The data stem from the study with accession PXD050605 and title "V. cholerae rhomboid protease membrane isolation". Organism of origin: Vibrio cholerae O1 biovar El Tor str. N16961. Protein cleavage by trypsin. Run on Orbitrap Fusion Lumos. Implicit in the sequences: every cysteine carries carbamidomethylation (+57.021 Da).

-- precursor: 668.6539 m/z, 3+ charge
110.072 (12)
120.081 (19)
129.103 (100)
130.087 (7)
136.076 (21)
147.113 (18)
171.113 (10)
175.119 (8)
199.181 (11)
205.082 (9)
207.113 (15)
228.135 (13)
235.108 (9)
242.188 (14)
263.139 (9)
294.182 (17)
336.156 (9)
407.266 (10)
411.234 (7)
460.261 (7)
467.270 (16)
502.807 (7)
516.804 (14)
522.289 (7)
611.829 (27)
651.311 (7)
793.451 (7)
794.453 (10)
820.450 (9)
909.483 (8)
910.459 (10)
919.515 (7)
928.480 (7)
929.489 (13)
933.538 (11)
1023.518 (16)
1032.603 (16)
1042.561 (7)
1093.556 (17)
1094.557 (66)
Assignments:
175.119	y1
910.459	y8
235.108	b2
207.113	a2
110.072	Imm-H
120.081	Imm-F
136.076	Imm-Y
Peptide matches:
1. SFLNPYEENGELIHEGR (confidence 60%)
Precursor neutral mass: 2002.940 Da